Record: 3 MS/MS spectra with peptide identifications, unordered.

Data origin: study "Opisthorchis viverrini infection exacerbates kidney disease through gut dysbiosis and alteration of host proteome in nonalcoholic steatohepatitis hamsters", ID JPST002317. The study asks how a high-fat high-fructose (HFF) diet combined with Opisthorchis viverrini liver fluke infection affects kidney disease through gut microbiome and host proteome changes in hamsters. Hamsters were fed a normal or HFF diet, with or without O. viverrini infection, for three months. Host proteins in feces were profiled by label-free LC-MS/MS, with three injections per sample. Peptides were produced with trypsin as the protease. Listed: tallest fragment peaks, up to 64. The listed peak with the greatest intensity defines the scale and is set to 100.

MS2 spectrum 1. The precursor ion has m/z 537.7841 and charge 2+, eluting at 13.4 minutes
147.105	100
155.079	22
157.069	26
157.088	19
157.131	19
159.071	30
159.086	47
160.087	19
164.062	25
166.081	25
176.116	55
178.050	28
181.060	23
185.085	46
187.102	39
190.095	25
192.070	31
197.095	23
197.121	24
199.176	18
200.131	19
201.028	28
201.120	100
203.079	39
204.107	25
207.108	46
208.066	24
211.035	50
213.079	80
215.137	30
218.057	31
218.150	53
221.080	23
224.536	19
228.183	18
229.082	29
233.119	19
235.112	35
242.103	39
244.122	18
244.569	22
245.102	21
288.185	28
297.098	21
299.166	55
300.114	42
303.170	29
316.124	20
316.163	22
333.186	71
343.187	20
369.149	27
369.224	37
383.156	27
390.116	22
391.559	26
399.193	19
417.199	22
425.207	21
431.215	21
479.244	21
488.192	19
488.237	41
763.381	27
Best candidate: VPDSITEWK - 0.90
Calculated mass: 1073.5393 Da
Share of listed intensity explained: 9%
Residues whose order the peaks leave open: P2-S4, I5-E7, W8-K9
Peaks accounted for:
147.105	100	unassigned
155.079	22	unassigned
157.069	26	unassigned
157.088	19	unassigned
157.131	19	unassigned
159.071	30	unassigned
159.086	47	unassigned
160.087	19	unassigned
164.062	25	unassigned
166.081	25	unassigned
176.116	55	unassigned
178.050	28	unassigned
181.060	23	unassigned
185.085	46	unassigned
187.102	39	unassigned
190.095	25	unassigned
192.070	31	unassigned
197.095	23	unassigned
197.121	24	unassigned
199.176	18	unassigned
200.131	19	unassigned
201.028	28	unassigned
201.120	100	unassigned
203.079	39	unassigned
204.107	25	unassigned
207.108	46	unassigned
208.066	24	unassigned
211.035	50	unassigned
213.079	80	unassigned
215.137	30	unassigned
218.057	31	unassigned
218.150	53	unassigned
221.080	23	unassigned
224.536	19	unassigned
228.183	18	unassigned
229.082	29	unassigned
233.119	19	unassigned
235.112	35	unassigned
242.103	39	unassigned
244.122	18	unassigned
244.569	22	unassigned
245.102	21	unassigned
288.185	28	unassigned
297.098	21	unassigned
299.166	55	unassigned
300.114	42	unassigned
303.170	29	unassigned
316.124	20	unassigned
316.163	22	y2-NH3
333.186	71	y2
343.187	20	unassigned
369.149	27	unassigned
369.224	37	unassigned
383.156	27	unassigned
390.116	22	unassigned
391.559	26	unassigned
399.193	19	b4
417.199	22	unassigned
425.207	21	unassigned
431.215	21	unassigned
479.244	21	y8-H2O 2+
488.192	19	unassigned
488.237	41	y8 2+
763.381	27	unassigned

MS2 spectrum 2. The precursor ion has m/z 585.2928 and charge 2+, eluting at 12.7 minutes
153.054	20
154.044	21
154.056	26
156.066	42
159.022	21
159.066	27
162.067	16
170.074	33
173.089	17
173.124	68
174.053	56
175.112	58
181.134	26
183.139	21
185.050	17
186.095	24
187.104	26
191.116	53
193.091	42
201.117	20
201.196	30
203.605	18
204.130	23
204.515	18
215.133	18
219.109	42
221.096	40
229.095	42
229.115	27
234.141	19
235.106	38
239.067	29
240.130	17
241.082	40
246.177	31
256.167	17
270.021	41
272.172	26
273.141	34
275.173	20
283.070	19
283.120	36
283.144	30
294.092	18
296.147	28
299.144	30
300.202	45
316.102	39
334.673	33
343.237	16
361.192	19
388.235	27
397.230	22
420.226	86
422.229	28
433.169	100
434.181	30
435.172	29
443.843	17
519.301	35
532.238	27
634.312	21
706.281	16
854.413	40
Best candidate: FAPGYDVC[+71.0371]VK - 0.90
Peaks accounted for:
153.054	20	unassigned
154.044	21	unassigned
154.056	26	unassigned
156.066	42	unassigned
159.022	21	unassigned
159.066	27	unassigned
162.067	16	unassigned
170.074	33	unassigned
173.089	17	unassigned
173.124	68	unassigned
174.053	56	unassigned
175.112	58	unassigned
181.134	26	unassigned
183.139	21	unassigned
185.050	17	unassigned
186.095	24	unassigned
187.104	26	unassigned
191.116	53	a2
193.091	42	unassigned
201.117	20	unassigned
201.196	30	unassigned
203.605	18	unassigned
204.130	23	unassigned
204.515	18	unassigned
215.133	18	unassigned
219.109	42	b2
221.096	40	unassigned
229.095	42	unassigned
229.115	27	unassigned
234.141	19	unassigned
235.106	38	unassigned
239.067	29	unassigned
240.130	17	unassigned
241.082	40	unassigned
246.177	31	y2
256.167	17	unassigned
270.021	41	unassigned
272.172	26	unassigned
273.141	34	unassigned
275.173	20	unassigned
283.070	19	unassigned
283.120	36	unassigned
283.144	30	unassigned
294.092	18	unassigned
296.147	28	unassigned
299.144	30	unassigned
300.202	45	unassigned
316.102	39	unassigned
334.673	33	unassigned
343.237	16	unassigned
361.192	19	unassigned
388.235	27	unassigned
397.230	22	unassigned
420.226	86	y3
422.229	28	unassigned
433.169	100	unassigned
434.181	30	unassigned
435.172	29	unassigned
443.843	17	unassigned
519.301	35	y4
532.238	27	unassigned
634.312	21	y5
706.281	16	unassigned
854.413	40	y7

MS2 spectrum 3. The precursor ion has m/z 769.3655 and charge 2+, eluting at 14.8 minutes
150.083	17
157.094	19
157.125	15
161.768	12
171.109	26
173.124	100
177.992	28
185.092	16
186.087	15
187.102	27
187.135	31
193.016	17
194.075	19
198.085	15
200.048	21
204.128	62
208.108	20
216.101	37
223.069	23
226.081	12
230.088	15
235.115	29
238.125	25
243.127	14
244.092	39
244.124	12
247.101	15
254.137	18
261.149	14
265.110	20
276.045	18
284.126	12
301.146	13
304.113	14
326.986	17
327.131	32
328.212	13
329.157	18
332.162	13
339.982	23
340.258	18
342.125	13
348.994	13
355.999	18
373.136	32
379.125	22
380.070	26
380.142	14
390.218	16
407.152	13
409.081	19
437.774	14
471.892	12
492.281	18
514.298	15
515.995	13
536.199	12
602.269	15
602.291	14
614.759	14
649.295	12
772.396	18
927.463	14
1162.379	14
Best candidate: DQYELLC[+71.0371]PDNTR - 0.90
Peaks accounted for:
150.083	17	unassigned
157.094	19	unassigned
157.125	15	unassigned
161.768	12	unassigned
171.109	26	unassigned
173.124	100	unassigned
177.992	28	unassigned
185.092	16	unassigned
186.087	15	unassigned
187.102	27	unassigned
187.135	31	unassigned
193.016	17	unassigned
194.075	19	unassigned
198.085	15	unassigned
200.048	21	unassigned
204.128	62	unassigned
208.108	20	unassigned
216.101	37	a2
223.069	23	unassigned
226.081	12	b2-H2O
230.088	15	unassigned
235.115	29	unassigned
238.125	25	unassigned
243.127	14	unassigned
244.092	39	b2
244.124	12	unassigned
247.101	15	unassigned
254.137	18	unassigned
261.149	14	unassigned
265.110	20	unassigned
276.045	18	unassigned
284.126	12	unassigned
301.146	13	unassigned
304.113	14	unassigned
326.986	17	unassigned
327.131	32	unassigned
328.212	13	unassigned
329.157	18	unassigned
332.162	13	unassigned
339.982	23	unassigned
340.258	18	unassigned
342.125	13	unassigned
348.994	13	unassigned
355.999	18	unassigned
373.136	32	unassigned
379.125	22	unassigned
380.070	26	unassigned
380.142	14	unassigned
390.218	16	unassigned
407.152	13	b3
409.081	19	unassigned
437.774	14	unassigned
471.892	12	unassigned
492.281	18	unassigned
514.298	15	unassigned
515.995	13	unassigned
536.199	12	b4
602.269	15	unassigned
602.291	14	y5
614.759	14	unassigned
649.295	12	b5
772.396	18	unassigned
927.463	14	unassigned
1162.379	14	unassigned